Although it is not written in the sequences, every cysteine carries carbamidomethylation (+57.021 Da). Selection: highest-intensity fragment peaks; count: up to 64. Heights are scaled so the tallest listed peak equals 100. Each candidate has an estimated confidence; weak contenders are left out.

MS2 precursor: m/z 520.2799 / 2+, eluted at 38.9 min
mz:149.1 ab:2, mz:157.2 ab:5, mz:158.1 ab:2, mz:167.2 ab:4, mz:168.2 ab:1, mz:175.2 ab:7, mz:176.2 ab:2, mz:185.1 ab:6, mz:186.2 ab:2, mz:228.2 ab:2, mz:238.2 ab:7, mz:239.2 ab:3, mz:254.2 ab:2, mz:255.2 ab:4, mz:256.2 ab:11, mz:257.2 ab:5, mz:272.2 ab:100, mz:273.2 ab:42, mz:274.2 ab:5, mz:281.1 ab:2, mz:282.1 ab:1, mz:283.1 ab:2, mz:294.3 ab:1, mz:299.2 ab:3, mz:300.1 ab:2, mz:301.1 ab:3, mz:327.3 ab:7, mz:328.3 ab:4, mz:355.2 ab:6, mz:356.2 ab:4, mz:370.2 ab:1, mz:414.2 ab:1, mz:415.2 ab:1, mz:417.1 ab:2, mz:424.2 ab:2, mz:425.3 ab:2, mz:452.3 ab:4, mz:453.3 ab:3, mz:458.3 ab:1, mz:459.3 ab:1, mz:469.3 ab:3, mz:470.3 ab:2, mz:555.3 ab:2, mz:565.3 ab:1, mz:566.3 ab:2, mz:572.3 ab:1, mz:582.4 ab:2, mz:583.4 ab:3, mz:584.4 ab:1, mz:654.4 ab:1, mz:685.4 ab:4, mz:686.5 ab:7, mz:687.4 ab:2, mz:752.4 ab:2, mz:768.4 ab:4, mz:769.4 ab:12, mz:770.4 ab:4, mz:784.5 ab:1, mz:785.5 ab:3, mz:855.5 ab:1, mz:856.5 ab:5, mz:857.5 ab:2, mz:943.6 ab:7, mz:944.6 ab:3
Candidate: PSAVNLADPR (prob. 0.99)
Theoretical neutral mass: 1038.5458 Da
From protein: Serine/arginine repetitive matrix protein 2 (Srrm2, Q8BTI8)
Measured neutral mass: 1038.545 Da
Specificity: one end was not made by the enzyme
Annotated peaks:
mz:149.1 ab:2 n/a, mz:157.2 ab:5 n/a, mz:158.1 ab:2 n/a, mz:167.2 ab:4 b2-18, mz:168.2 ab:1 n/a, mz:175.2 ab:7 y1, mz:176.2 ab:2 n/a, mz:185.1 ab:6 b2, mz:186.2 ab:2 n/a, mz:228.2 ab:2 n/a, mz:238.2 ab:7 b3-18, mz:239.2 ab:3 n/a, mz:254.2 ab:2 n/a, mz:255.2 ab:4 y2-17, mz:256.2 ab:11 b3, mz:257.2 ab:5 n/a, mz:272.2 ab:100 y2, mz:273.2 ab:42 n/a, mz:274.2 ab:5 n/a, mz:281.1 ab:2 n/a, mz:282.1 ab:1 n/a, mz:283.1 ab:2 n/a, mz:294.3 ab:1 n/a, mz:299.2 ab:3 n/a, mz:300.1 ab:2 n/a, mz:301.1 ab:3 n/a, mz:327.3 ab:7 a4, mz:328.3 ab:4 n/a, mz:355.2 ab:6 b4, mz:356.2 ab:4 n/a, mz:370.2 ab:1 n/a, mz:414.2 ab:1 n/a, mz:415.2 ab:1 n/a, mz:417.1 ab:2 n/a, mz:424.2 ab:2 n/a, mz:425.3 ab:2 n/a, mz:452.3 ab:4 b5-17, mz:453.3 ab:3 n/a, mz:458.3 ab:1 n/a, mz:459.3 ab:1 n/a, mz:469.3 ab:3 b5, mz:470.3 ab:2 n/a, mz:555.3 ab:2 n/a, mz:565.3 ab:1 n/a, mz:566.3 ab:2 n/a, mz:572.3 ab:1 n/a, mz:582.4 ab:2 n/a, mz:583.4 ab:3 n/a, mz:584.4 ab:1 n/a, mz:654.4 ab:1 n/a, mz:685.4 ab:4 y6, mz:686.5 ab:7 n/a, mz:687.4 ab:2 n/a, mz:752.4 ab:2 n/a, mz:768.4 ab:4 b8, mz:769.4 ab:12 n/a, mz:770.4 ab:4 n/a, mz:784.5 ab:1 n/a, mz:785.5 ab:3 n/a, mz:855.5 ab:1 n/a, mz:856.5 ab:5 n/a, mz:857.5 ab:2 n/a, mz:943.6 ab:7 n/a, mz:944.6 ab:3 n/a

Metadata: Source species: Mus musculus. Conditions of this sample: strain: embryonic stem cells; material: nuclear extract; genotype: FLAG-BMAL1 expressing; treatment: anti-FLAG immunoprecipitation; extract: anti-FLAG pull-down, on-bead tryptic digest. The digest was prepared with trypsin. These are HCD spectra acquired on LTQ Orbitrap. Fragments were measured at unit resolution, so match them within 0.5 m/z.